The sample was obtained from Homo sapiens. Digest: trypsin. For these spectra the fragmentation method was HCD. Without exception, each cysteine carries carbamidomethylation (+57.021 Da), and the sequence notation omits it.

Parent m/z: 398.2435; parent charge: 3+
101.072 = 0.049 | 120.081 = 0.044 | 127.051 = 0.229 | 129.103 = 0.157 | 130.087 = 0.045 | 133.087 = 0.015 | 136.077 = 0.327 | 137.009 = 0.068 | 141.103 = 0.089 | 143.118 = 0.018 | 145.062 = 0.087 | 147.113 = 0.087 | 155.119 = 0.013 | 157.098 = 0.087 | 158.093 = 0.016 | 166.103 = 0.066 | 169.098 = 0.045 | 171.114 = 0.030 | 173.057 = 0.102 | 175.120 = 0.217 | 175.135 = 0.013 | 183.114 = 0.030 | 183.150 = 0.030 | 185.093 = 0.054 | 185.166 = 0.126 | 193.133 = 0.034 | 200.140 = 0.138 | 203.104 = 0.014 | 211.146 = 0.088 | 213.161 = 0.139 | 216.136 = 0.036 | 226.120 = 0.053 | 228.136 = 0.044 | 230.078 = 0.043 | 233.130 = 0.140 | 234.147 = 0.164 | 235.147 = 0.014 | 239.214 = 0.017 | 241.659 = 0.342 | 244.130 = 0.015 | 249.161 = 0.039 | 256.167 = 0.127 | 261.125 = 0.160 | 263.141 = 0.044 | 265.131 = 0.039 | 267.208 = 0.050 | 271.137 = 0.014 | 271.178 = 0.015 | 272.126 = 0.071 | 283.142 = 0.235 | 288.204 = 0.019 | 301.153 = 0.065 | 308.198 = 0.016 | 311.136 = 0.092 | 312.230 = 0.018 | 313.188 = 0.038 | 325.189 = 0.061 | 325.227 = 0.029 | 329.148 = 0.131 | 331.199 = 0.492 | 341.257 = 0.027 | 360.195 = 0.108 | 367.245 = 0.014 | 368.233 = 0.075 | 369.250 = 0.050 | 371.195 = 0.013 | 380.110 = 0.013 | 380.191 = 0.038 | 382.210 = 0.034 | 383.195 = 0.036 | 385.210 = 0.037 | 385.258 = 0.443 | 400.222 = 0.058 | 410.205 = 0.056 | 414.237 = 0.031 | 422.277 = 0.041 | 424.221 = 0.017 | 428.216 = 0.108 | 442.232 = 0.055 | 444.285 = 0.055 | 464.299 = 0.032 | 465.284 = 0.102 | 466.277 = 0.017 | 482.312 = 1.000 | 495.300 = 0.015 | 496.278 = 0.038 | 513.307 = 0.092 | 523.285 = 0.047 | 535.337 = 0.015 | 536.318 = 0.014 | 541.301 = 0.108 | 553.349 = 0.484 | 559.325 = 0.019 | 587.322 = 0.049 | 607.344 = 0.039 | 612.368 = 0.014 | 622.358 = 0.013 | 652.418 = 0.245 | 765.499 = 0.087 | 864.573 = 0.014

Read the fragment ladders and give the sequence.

Since the precursor at m/z 398.2435 has charge 3+, its neutral mass is 1191.709 Da.

The y series goes from the C-terminus, and its starting value is water plus a proton (19.018):
y1 175.120: +156.102 = R
y2 288.204: +113.084 = L/I
y3 385.258: +97.054 = P
y4 482.312: +97.054 = P
y5 553.349: +71.037 = A
y6 652.418: +99.069 = V
y7 765.499: +113.081 = L/I
y8 864.573: +99.074 = V
Last y ion to whole peptide (MH+): 328.14 = a gap of unknown composition

In the b series, reading runs from the N-terminus and begins at a proton (1.007):
b2 173.057: +172.050 = tentatively D + G, order unknown
b3 230.078: +57.021 = G
b4 329.148: +99.070 = V
b5 428.216: +99.068 = V
b6 541.301: +113.085 = L/I

Sequence with mass gaps: [172.050]GVVLVAPPLR. Mass does not tell L from I, so L stands for either.

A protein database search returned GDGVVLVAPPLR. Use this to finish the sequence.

- GD: calculated 172.048, observed 172.050
Peptide mass: 1191.698 Da (calculated).

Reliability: confident, 99%
Assigned peaks:
mz,ion
482.312,y4
553.349,y5
385.258,y3
241.659,y4++
652.418,y6
175.120,y1
129.103,int(GV-CO)
213.161,int(VL)
329.148,b4
256.167,int(GVV)
185.166,int(VL-CO)
541.301,b6
428.216,b5
173.057,b2
465.284,y4-NH3
311.136,b4-H2O
513.307,a6
141.103,int(AP-CO)
211.146,int(PL)
765.499,y7
157.098,int(GV)
145.062,a2
368.233,y3-NH3
272.126,int(DGV)
301.153,a4
400.222,a5
410.205,b5-H2O
369.250,int(GVVL)
523.285,b6-H2O
169.098,int(AP)
230.078,b3
193.133,y3++
464.299,y4-H2O
171.114,int(VA)
183.150,int(PL-CO)
288.204,y2
143.118,int(VA-CO)
312.230,int(VVL)
158.093,y1-NH3
308.198,int(PPL)
271.178,y2-NH3
864.573,y8
367.245,y3-H2O
536.318,y5-NH3
371.195,int(DGVV)
622.358,b7-H2O
Further peaks fit a co-eluting peptide: NLPYVYIPSK (3+), giving y1 147.113, b2 228.136, y2 234.147, b3 325.189, y3 331.199, y4 444.285, b5 587.322, y5 607.344